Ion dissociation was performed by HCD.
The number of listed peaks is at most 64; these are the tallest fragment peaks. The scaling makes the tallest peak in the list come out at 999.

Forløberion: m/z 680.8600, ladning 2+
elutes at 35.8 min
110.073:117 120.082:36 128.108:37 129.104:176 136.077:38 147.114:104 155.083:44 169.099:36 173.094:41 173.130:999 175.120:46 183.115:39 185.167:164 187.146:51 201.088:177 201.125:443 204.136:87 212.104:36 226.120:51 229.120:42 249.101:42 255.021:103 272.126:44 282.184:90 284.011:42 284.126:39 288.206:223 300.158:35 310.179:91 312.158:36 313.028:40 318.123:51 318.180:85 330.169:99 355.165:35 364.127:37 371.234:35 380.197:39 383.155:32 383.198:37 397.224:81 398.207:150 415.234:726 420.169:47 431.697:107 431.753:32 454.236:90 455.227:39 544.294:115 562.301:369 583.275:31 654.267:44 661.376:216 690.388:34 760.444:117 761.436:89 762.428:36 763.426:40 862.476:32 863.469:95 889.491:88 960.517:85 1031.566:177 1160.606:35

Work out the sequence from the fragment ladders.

With a charge of 2+, the precursor at m/z 680.8600 amounts to 1359.705 Da as a neutral molecule.

y-ion series, C-terminus onward, starting at 19.018 (water plus a proton):
y1 147.114: +128.096 = K
y2 204.136: +57.022 = G
y3 318.180: +114.044 = N
y4 415.234: +97.054 = P
y5 562.301: +147.067 = F
y6 661.376: +99.075 = V
y7 760.444: +99.068 = V
y8 889.491: +129.047 = E
y9 960.517: +71.026 = A
y10 1031.566: +71.049 = A
y11 1160.606: +129.040 = E
The gap from the last y ion to the whole peptide (MH+) is 200.11, which corresponds to a mass that would fit L/I + S, or T + V

b series, N-terminal residue first, counted from a proton (1.007):
b2 201.125: +200.118 = a mass that would fit L/I + S, or T + V
b3 330.169: +129.044 = E

That gives [200.118 Da]EAAEVVFPNGK; these steps do not settle the rest.

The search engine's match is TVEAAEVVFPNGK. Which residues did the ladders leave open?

200.118: TV, 200.116 by calculation
Calculated mass 1359.703 Da; observed 1359.705 Da.

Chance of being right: 90%
Fragment annotation:
- y1, 147.114
- y2, 204.136
- y3, 318.180
- y4, 415.234
- y5, 562.301
- y6, 661.376
- y7, 760.444
- y8, 889.491
- y9, 960.517
- y10, 1031.566
- y11, 1160.606
- b2, 201.125
- b3, 330.169
- y1-H2O, 129.104
- y4-H2O, 397.224
- y4-NH3, 398.207
- b2-H2O, 183.115
- b3-H2O, 312.158
- b4-H2O, 383.198
- b5-H2O, 454.236
- b6-H2O, 583.275
- a2, 173.130
- internal-EA-CO, 173.094
- internal-EA, 201.088
- internal-PN, 212.104
- internal-VE, 229.120
- internal-EAA, 272.126
- internal-VEA, 300.158
- Imm-F, 120.082